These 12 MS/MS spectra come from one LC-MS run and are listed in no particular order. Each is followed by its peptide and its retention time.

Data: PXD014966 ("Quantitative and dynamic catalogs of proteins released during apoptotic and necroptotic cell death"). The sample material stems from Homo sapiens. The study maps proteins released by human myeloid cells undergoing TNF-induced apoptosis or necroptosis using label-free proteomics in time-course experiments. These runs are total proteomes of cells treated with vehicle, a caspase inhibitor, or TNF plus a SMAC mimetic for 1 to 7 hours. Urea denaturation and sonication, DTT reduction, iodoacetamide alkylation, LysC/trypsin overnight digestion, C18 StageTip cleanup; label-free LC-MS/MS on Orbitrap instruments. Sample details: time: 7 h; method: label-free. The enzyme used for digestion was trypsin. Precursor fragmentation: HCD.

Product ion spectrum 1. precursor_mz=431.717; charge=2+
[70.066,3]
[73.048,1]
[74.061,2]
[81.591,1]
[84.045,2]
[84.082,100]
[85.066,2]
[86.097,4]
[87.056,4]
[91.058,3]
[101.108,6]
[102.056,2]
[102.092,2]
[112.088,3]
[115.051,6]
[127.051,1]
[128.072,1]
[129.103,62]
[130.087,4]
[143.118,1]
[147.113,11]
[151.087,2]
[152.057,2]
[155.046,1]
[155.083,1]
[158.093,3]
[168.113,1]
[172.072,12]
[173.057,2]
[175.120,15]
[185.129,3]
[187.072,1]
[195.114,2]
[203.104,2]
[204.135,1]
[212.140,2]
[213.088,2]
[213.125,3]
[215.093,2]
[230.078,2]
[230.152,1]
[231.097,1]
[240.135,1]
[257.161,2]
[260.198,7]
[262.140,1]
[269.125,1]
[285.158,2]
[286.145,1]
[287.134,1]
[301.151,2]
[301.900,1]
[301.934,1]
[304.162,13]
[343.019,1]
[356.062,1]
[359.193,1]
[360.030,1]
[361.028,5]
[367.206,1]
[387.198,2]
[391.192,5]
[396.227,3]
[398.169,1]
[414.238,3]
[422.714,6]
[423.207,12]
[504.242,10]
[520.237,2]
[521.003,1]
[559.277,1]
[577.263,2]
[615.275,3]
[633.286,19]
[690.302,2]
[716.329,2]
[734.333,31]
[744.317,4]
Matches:
1) KTEAEER - firm, 99%
Peak identities: 74.061 imm T, 84.045 imm E-18, 84.082 imm K-17, 101.108 a1, 102.056 imm E, 112.088 imm R-17, 158.093 y1-17, 175.120 y1, 212.140 b2-18, 213.125 b2-17, 230.152 b2, 287.134 y2-17, 304.162 y2, 359.193 b3, 422.714 precursor-18^2, 423.207 precursor-17^2, 504.242 y4, 559.277 b5, 615.275 y5-18, 633.286 y5, 716.329 y6-18, 734.333 y6
Elution time: 3.3 minutes

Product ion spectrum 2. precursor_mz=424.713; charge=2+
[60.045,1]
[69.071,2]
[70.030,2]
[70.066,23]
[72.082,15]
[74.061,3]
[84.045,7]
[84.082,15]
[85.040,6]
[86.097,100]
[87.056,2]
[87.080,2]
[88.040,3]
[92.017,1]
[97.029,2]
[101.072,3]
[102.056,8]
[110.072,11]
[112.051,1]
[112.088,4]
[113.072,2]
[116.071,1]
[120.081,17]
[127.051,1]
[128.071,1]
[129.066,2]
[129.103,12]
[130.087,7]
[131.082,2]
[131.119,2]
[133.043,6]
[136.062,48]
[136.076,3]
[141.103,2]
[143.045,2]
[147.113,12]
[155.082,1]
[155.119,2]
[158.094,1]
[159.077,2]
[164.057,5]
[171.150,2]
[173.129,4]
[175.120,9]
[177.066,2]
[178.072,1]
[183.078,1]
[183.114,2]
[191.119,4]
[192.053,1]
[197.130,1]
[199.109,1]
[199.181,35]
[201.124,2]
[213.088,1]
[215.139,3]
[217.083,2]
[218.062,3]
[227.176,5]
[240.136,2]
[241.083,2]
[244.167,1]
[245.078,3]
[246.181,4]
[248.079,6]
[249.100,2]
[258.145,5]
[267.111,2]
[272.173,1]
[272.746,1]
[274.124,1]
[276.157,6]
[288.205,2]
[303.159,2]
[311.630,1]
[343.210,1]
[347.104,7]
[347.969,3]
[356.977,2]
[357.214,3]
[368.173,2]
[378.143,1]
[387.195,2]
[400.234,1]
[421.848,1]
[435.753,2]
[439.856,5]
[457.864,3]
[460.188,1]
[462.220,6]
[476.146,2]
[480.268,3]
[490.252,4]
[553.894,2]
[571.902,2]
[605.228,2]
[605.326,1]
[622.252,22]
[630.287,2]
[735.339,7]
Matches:
1) LLC[Carbamidomethyl]GEEK - firm, 98%
Peak identities: 84.045 imm E-18, 84.082 imm K-17, 86.097 imm L/I, 102.056 imm E, 129.103 y1-18, 130.087 y1-17, 133.043 imm C(cam), 147.113 y1, 199.181 a2, 227.176 b2, 258.145 y2-18, 276.157 y2, 311.630 y5^2, 347.104 C[Carbamidomethyl]GE internal, 368.173 y6^2, 460.188 LC[Carbamidomethyl]GE internal, 462.220 y4, 476.146 C[Carbamidomethyl]GEE internal, 605.228 y5-17, 622.252 y5, 735.339 y6
Elution time: 20.7 minutes

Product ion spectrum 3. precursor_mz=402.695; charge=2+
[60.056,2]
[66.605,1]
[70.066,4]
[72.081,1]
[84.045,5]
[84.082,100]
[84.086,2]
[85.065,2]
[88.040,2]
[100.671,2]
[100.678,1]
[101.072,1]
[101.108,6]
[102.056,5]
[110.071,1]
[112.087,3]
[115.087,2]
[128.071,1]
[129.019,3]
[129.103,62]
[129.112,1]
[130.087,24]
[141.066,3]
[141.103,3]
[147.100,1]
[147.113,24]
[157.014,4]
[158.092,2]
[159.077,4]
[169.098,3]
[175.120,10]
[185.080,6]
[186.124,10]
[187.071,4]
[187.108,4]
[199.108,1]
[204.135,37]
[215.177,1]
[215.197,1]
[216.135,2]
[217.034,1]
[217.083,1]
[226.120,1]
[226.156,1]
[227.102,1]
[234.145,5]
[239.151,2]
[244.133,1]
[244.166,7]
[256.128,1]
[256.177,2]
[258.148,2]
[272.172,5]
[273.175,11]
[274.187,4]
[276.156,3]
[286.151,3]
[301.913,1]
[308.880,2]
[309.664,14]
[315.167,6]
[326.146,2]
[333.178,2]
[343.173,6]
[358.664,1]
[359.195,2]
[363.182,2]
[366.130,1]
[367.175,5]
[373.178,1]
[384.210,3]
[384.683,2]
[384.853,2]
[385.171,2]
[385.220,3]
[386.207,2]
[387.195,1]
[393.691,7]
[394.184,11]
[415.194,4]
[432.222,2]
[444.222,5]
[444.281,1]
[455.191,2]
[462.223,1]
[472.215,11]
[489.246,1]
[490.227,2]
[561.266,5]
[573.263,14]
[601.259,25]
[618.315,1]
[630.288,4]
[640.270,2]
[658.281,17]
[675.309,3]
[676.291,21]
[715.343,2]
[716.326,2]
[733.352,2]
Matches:
1) ADREEGK - firm, 99%
Peak identities: 84.045 imm E-18, 84.082 imm K-17, 88.040 imm D, 101.108 imm K, 102.056 imm E, 112.087 imm R-17, 129.103 y1-18, 129.112 imm R, 130.087 y1-17, 147.113 y1, 159.077 a2, 186.124 y2-18, 187.071 b2, 187.108 y2-17, 204.135 y2, 309.664 y5^2, 315.167 y3-18, 326.146 b3-17, 333.178 y3, 343.173 b3, 358.664 y6-17^2, 367.175 y6^2, 393.691 precursor-18^2, 394.184 precursor-17^2, 415.194 REE internal, 444.222 a4, 455.191 b4-17, 462.223 y4, 472.215 b4, 573.263 a5, 601.259 b5, 618.315 y5, 630.288 a6, 640.270 b6-18, 658.281 b6, 715.343 y6-18, 716.326 y6-17, 733.352 y6
Elution time: 0.0 minutes

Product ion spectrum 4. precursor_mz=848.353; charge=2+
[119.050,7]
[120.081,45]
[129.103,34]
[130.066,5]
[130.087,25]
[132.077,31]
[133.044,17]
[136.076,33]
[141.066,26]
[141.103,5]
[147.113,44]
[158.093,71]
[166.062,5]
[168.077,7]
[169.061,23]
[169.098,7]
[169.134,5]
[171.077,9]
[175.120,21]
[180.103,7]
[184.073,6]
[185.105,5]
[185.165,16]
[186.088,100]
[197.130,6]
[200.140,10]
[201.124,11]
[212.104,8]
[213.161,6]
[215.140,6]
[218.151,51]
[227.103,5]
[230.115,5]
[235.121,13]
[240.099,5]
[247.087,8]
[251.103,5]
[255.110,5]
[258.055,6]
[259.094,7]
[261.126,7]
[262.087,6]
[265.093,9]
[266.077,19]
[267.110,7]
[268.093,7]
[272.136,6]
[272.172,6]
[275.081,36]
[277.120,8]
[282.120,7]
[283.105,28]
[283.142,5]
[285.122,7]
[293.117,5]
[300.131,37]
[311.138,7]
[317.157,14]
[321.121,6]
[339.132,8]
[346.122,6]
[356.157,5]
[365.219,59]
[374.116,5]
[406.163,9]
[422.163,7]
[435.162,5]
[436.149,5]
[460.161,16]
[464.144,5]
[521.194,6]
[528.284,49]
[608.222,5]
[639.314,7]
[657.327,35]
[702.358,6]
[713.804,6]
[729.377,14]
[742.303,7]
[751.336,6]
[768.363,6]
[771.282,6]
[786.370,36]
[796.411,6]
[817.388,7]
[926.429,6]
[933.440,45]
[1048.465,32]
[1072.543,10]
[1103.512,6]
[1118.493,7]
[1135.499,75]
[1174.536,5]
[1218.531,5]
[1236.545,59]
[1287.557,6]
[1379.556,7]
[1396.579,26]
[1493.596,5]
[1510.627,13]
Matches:
1) NANC[Carbamidomethyl]TSDFEEYFAK - firm, 99%
Peak identities: 120.081 imm F, 129.103 y1-18, 130.087 y1-17, 133.044 imm C(cam), 136.076 imm Y, 147.113 y1, 158.093 a2, 168.077 b2-18, 169.061 b2-17, 186.088 b2, 200.140 y2-18, 201.124 y2-17, 218.151 y2, 247.087 NC[Carbamidomethyl]-28 internal, 259.094 EE internal, 262.087 C[Carbamidomethyl]T internal, 272.136 a3, 275.081 NC[Carbamidomethyl] internal, 277.120 FE internal, 282.120 b3-18, 283.105 b3-17, 283.142 YF-28 internal, 300.131 b3, 311.138 YF internal, 346.122 ANC[Carbamidomethyl] internal, 365.219 y3, 406.163 FEE internal, 460.161 b4, 464.144 C[Carbamidomethyl]TSD internal, 521.194 DFEE internal, 528.284 y4, 639.314 y5-18, 657.327 y5, 768.363 y6-18, 786.370 y6, 933.440 y7, 1048.465 y8, 1135.499 y9, 1218.531 y10-18, 1236.545 y10, 1379.556 y11-17, 1396.579 y11, 1493.596 y12-17, 1510.627 y12
Elution time: 68.6 minutes

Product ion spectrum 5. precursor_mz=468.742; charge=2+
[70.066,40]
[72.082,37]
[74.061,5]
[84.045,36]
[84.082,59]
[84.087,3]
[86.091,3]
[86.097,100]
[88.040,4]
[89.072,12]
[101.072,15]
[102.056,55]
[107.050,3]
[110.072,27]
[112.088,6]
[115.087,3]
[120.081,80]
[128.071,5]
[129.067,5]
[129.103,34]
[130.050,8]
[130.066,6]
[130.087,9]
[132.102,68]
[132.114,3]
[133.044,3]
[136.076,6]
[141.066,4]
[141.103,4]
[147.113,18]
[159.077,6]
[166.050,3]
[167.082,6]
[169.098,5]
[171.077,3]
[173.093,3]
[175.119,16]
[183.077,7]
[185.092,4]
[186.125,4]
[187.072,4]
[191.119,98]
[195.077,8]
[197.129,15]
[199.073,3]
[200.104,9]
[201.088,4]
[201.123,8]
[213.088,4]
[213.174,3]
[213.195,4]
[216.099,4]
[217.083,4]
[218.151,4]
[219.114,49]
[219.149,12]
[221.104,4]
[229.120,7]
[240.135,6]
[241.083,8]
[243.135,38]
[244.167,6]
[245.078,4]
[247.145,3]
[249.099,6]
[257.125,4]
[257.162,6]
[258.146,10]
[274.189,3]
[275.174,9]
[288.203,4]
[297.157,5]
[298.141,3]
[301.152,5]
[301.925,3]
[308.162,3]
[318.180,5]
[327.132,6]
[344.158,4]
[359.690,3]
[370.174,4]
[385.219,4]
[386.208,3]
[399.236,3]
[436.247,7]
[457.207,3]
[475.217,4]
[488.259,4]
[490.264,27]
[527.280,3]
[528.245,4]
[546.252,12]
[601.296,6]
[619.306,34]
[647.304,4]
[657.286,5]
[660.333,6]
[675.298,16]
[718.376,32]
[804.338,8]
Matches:
1) AFVESQQK - firm, 99%
Peak identities: 72.082 imm V, 84.045 imm E-18, 84.082 imm K-17, 101.072 imm Q, 102.056 imm E, 120.081 imm F, 129.103 y1-18, 130.087 y1-17, 147.113 y1, 191.119 a2, 219.114 b2, 257.162 y2-18, 258.146 y2-17, 275.174 y2, 301.152 y5-18^2, 318.180 b3, 344.158 SQQ internal, 359.690 y6^2, 385.219 y3-18, 386.208 y3-17, 490.264 y4, 601.296 y5-18, 619.306 y5, 718.376 y6
Elution time: 19.6 minutes

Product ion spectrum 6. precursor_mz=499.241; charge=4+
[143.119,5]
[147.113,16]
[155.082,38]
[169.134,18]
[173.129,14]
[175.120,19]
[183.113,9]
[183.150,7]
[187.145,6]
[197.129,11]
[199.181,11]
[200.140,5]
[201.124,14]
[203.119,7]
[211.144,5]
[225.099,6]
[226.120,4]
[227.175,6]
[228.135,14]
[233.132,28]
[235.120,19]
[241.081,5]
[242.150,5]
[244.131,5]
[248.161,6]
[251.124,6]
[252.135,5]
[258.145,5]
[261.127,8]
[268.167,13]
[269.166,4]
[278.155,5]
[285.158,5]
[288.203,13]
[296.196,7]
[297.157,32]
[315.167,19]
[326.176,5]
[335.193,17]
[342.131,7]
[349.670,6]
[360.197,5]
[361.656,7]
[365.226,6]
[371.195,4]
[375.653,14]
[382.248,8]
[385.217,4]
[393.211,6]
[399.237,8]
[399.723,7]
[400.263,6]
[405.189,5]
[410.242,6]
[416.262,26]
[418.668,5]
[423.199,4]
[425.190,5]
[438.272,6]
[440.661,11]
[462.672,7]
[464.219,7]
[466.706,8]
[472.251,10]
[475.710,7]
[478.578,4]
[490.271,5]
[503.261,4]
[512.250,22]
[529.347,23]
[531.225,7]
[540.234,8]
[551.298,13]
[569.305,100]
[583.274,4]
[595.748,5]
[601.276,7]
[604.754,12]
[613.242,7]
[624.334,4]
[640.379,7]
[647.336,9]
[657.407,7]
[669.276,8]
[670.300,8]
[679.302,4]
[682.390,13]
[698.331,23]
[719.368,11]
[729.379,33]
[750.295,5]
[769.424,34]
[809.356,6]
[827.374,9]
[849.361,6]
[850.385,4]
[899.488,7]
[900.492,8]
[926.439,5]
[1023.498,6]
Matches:
1) HSEC[Carbamidomethyl]VHVTEEEQLQLR - firm, 99%
Peak identities: 175.120 y1, 225.099 b2, 288.203 y2, 371.195 EQL internal, 375.653 b6^2, 385.217 y6-17^2, 399.237 y3-17, 416.262 y3, 425.190 b7^2, 466.706 b8-18^2, 475.710 b8^2, 529.347 y4, 531.225 b9-18^2, 540.234 b9^2, 595.748 b10-18^2, 604.754 b10^2, 613.242 b5, 640.379 y5-17, 657.407 y5, 669.276 b11^2, 750.295 b6, 769.424 y6-17, 849.361 b7
Looks chimeric with: M[Oxidation]IVDPVEPHGEMK, charge 3, m/z 499.91; its peaks: 147.113 y1, 261.127 b2, 278.155 y2, 360.197 b3, 464.219 y4, 601.276 y5, 698.331 y6, 827.374 y7, 926.439 y8, 1023.498 y9
Elution time: 44.7 minutes

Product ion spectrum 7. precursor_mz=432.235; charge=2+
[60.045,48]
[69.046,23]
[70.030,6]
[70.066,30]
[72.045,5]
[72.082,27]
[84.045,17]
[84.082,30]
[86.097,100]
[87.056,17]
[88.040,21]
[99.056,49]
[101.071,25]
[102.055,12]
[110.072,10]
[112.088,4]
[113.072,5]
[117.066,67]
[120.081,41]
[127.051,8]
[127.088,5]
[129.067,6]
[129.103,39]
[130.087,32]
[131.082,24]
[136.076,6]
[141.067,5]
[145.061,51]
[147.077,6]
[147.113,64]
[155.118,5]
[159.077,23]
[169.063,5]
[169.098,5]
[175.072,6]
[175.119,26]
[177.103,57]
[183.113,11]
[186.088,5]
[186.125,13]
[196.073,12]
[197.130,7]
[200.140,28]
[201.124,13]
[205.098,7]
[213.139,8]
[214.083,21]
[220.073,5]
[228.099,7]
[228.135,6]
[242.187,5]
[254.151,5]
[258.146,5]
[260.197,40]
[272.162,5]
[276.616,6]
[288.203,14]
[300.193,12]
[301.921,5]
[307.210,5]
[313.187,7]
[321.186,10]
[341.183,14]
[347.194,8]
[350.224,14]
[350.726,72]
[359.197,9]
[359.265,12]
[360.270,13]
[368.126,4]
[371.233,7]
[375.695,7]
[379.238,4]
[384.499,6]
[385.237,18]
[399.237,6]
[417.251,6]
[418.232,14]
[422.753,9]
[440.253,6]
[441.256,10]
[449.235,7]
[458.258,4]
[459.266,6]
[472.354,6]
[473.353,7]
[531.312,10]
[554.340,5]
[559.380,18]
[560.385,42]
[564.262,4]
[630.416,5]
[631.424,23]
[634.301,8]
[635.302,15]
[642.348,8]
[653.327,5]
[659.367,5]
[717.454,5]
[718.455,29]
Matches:
1) GFQIAAEK - firm, 98%
Peak identities: 84.045 imm E-18, 84.082 imm K-17, 86.097 imm L/I, 101.071 imm Q, 102.055 imm E, 120.081 imm F, 129.103 y1-18, 130.087 y1-17, 147.113 y1, 177.103 a2, 205.098 b2, 258.146 y2-18, 313.187 QIA internal, 321.186 y6-18^2, 347.194 y3, 418.232 y4, 531.312 y5, 642.348 y6-17, 659.367 y6
Elution time: 40.8 minutes

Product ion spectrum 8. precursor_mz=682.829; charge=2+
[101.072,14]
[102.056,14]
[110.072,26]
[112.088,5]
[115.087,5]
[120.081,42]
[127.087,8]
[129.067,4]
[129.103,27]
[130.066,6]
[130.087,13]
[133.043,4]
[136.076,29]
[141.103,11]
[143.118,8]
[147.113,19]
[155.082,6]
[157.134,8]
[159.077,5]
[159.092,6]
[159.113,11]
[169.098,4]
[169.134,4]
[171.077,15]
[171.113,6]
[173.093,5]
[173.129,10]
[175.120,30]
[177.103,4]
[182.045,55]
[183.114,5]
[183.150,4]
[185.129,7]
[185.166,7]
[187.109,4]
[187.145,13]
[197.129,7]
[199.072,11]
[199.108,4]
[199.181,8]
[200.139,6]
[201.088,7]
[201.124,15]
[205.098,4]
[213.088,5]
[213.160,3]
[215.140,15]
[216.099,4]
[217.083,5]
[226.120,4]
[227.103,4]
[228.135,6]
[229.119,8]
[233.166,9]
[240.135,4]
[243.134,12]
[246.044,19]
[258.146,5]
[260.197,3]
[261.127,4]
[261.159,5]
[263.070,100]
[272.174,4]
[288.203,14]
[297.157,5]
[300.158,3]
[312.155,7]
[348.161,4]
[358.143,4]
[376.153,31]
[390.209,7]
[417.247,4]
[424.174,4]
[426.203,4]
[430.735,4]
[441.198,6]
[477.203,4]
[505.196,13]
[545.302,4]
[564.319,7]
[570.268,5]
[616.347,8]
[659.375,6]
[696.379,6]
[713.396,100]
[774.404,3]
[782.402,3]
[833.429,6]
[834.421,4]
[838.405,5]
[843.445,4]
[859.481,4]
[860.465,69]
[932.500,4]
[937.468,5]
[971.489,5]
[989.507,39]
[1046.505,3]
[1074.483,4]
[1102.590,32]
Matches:
1) DM[Oxidation]LEFPAQELR - firm, 99%
Peak identities: 101.072 imm Q, 102.056 imm E, 112.088 imm R-17, 120.081 imm F, 141.103 PA-28 internal, 169.098 PA internal, 175.120 y1, 199.072 b2-64, 215.140 LE-28 internal, 243.134 LE internal, 261.127 M[Oxidation]L internal, 263.070 b2, 288.203 y2, 297.157 PAQ internal, 312.155 b3-64, 348.161 a3, 358.143 b3-18, 376.153 b3, 417.247 y3, 426.203 PAQE internal, 430.735 y7^2, 441.198 b4-64, 477.203 a4, 505.196 b4, 545.302 y4, 616.347 y5, 713.396 y6, 843.445 y7-17, 860.465 y7, 971.489 y8-18, 989.507 y8, 1102.590 y9
Elution time: 72.4 minutes

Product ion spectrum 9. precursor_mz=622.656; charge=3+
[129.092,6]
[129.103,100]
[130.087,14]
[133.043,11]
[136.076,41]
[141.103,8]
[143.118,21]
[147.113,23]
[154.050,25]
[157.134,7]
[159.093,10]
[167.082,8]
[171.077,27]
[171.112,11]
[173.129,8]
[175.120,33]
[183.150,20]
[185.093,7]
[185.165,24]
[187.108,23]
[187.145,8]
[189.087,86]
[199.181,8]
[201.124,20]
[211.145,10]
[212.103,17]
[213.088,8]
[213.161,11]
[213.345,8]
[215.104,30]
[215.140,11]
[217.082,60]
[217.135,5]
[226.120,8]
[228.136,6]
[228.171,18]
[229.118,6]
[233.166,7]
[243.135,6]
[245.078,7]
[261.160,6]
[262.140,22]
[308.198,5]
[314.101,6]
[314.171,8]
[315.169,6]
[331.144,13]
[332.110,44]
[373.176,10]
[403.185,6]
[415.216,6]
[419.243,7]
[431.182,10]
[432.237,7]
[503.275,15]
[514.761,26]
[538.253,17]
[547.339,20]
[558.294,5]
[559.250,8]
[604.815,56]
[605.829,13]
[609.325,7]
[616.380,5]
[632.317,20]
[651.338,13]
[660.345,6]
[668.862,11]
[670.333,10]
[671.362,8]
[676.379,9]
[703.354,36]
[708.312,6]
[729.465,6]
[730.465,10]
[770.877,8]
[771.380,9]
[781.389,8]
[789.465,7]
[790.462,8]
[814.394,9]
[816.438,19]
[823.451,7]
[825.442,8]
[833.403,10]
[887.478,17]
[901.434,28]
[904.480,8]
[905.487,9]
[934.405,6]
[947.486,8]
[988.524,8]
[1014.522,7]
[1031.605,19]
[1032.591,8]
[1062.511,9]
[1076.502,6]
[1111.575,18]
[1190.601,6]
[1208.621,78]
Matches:
1) SEDVVKPPLSYLFEDK - firm, 99%
Peak identities: 129.103 y1-18, 130.087 y1-17, 136.076 imm Y, 147.113 y1, 189.087 a2, 217.082 b2, 262.140 y2, 308.198 PPL internal, 314.101 b3-18, 314.171 DVV internal, 332.110 b3, 373.176 y3-18, 403.185 a4, 431.182 b4, 538.253 y4, 558.294 PPLSY internal, 604.815 y10^2, 651.338 y5, 660.345 y11-17^2, 668.862 y11^2, 814.394 y6, 816.438 y14-18^2, 825.442 y14^2, 901.434 y7, 1014.522 y8, 1111.575 y9, 1190.601 y10-18, 1208.621 y10
Looks chimeric with: AVC[Carbamidomethyl]MLSNTTAIAEAWAR, charge 3, m/z 622.31; its peaks: 171.112 b2, 175.120 y1, 331.144 b3, 432.237 y3, 503.275 y4, 632.317 y5, 703.354 y6, 887.478 y8, 988.524 y9
Elution time: 92.9 minutes

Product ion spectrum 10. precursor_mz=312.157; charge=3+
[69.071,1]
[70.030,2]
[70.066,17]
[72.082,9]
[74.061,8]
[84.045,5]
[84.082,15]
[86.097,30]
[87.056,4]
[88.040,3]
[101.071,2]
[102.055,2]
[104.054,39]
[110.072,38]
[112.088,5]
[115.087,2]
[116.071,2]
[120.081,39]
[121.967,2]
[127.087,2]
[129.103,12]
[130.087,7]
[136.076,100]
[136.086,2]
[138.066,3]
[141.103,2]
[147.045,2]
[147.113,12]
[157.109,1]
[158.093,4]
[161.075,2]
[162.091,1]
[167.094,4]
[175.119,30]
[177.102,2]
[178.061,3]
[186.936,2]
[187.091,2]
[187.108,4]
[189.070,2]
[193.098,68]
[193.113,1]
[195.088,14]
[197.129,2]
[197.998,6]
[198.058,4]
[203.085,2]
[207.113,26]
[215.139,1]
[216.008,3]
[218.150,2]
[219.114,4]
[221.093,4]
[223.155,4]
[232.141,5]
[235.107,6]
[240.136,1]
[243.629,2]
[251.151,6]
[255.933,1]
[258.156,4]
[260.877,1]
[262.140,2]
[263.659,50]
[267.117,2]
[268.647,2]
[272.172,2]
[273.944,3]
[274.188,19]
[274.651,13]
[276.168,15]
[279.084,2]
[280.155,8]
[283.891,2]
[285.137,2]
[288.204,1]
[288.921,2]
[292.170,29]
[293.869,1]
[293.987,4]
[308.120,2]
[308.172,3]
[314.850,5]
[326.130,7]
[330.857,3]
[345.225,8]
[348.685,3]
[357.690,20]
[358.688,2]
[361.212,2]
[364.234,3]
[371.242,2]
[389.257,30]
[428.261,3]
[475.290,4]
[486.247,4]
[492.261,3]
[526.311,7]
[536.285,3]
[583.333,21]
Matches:
1) GYMGHLTR - firm, 99%
Peak identities: 74.061 imm T, 86.097 imm L/I, 104.054 imm M, 110.072 imm H, 112.088 imm R-17, 136.076 imm Y, 157.109 y1-18, 158.093 y1-17, 161.075 MG-28 internal, 167.094 GH-28 internal, 175.119 y1, 189.070 MG internal, 193.098 a2, 195.088 GH internal, 197.129 LT-18 internal, 203.085 b2-18, 215.139 LT internal, 221.093 b2, 223.155 HL-28 internal, 251.151 HL internal, 258.156 y2-18, 263.659 y4^2, 276.168 y2, 292.170 y5^2, 308.172 GHL internal, 326.130 MGH internal, 348.685 y6-18^2, 357.690 y6^2, 371.242 y3-18, 526.311 y4, 583.333 y5
Elution time: 26.2 minutes

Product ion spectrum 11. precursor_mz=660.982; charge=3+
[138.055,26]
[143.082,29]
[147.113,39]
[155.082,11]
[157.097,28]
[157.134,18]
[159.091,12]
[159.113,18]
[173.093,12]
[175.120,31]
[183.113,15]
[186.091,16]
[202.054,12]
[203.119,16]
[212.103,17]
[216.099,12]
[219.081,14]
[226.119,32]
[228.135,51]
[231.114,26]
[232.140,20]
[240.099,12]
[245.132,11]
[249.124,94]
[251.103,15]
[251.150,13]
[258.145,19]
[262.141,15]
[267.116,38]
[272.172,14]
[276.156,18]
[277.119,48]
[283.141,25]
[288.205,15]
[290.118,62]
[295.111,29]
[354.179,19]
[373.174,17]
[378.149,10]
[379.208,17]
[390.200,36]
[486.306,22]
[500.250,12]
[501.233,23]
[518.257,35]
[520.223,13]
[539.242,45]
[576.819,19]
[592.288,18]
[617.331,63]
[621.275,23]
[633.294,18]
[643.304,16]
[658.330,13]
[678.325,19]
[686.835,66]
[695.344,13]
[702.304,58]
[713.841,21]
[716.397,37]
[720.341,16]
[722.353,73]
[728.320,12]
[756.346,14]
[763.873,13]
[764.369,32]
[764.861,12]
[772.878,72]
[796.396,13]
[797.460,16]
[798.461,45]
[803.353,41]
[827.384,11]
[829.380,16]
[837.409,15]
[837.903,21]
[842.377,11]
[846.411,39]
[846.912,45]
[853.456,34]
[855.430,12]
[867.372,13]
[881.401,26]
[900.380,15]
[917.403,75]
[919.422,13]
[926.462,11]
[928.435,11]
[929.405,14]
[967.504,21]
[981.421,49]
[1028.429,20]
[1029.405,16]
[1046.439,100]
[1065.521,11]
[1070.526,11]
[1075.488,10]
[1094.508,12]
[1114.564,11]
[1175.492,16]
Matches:
1) AAM[Oxidation]FTAGSNFNHVVQNEK - firm, 99%
Peak identities: 143.082 b2, 147.113 y1, 216.099 AGS internal, 226.119 b3-64, 258.145 y2-18, 276.156 y2, 290.118 b3, 373.174 y3-17, 390.200 y3, 500.250 y4-18, 501.233 y4-17, 518.257 y4, 520.223 b5-18, 617.331 y5, 658.330 y11^2, 678.325 y12-17^2, 686.835 y12^2, 713.841 y13-17^2, 716.397 y6, 722.353 y13^2, 763.873 y14-18^2, 764.369 y14-17^2, 772.878 y14^2, 837.409 y15-18^2, 837.903 y15-17^2, 846.411 y15^2, 846.912 y15^2 M+1, 853.456 y7, 867.372 b9, 967.504 y8, 1114.564 y9
Looks chimeric with: FEENTYC[Carbamidomethyl]FGR, charge 2, m/z 661.78; its peaks: 175.120 y1, 232.140 y2, 277.119 b2, 379.208 y3, 539.242 y4, 702.304 y5, 803.353 y6, 1046.439 y8
Elution time: 50.0 minutes

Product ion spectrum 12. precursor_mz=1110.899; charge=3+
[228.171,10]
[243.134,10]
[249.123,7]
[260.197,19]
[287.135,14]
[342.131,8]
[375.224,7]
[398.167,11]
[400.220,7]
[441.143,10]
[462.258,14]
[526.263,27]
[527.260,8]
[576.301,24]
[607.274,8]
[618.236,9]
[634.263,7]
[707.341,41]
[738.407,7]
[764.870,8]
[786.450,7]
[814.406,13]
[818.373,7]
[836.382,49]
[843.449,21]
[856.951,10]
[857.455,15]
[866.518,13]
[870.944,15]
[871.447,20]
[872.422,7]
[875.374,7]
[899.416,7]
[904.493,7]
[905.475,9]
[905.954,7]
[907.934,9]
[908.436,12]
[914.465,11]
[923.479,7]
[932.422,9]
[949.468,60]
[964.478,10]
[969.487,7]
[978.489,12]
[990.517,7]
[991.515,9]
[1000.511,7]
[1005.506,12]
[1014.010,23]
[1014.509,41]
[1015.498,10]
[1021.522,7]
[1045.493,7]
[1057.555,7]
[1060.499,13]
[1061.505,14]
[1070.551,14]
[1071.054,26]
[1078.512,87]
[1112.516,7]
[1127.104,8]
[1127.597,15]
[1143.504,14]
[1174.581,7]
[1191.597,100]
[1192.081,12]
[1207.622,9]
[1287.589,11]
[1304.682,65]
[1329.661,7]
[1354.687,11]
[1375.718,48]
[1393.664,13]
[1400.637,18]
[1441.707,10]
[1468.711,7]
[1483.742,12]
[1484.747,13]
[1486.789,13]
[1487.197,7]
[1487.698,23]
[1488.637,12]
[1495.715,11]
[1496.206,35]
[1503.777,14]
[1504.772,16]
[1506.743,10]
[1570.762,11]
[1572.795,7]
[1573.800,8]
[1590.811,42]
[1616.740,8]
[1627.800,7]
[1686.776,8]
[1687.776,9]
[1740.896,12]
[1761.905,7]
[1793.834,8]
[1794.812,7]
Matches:
1) IVKPNGEKPDEFESGISQALLELEMNSDLK - firm, 99%
Peak identities: 228.171 VK internal, 243.134 LE internal, 260.197 y2, 287.135 SQA internal, 342.131 PDE internal, 375.224 y3, 398.167 PNGE internal, 400.220 ISQA internal, 462.258 y4, 526.263 PNGEK internal, 576.301 y5, 707.341 y6, 738.407 b7, 814.406 b15^2, 818.373 y7-18, 836.382 y7, 843.449 y15-18^2, 866.518 b8, 870.944 b16^2, 871.447 b16^2 M+1, 905.954 b17-17^2, 914.465 b17^2, 949.468 y8, 969.487 b18-18^2, 978.489 b18^2, 1005.506 b19-17^2, 1014.010 b19^2, 1014.509 b19^2 M+1, 1060.499 y9-18, 1061.505 y9-18 M+1, 1070.551 b20^2, 1071.054 b20^2 M+1, 1078.512 y9, 1127.104 b21^2, 1127.597 b21^2 M+1, 1174.581 y10-17, 1191.597 y10, 1207.622 b11, 1304.682 y11, 1354.687 b12, 1375.718 y12, 1483.742 b13, 1484.747 b13 M+1, 1487.197 y27-17^2, 1487.698 y27-17^2 M+1, 1495.715 y27^2, 1496.206 y27^2 M+1, 1503.777 y13, 1504.772 y13 M+1, 1570.762 b14, 1572.795 y14-18, 1573.800 y14-17, 1590.811 y14, 1627.800 b15, 1740.896 b16
Elution time: 96.9 minutes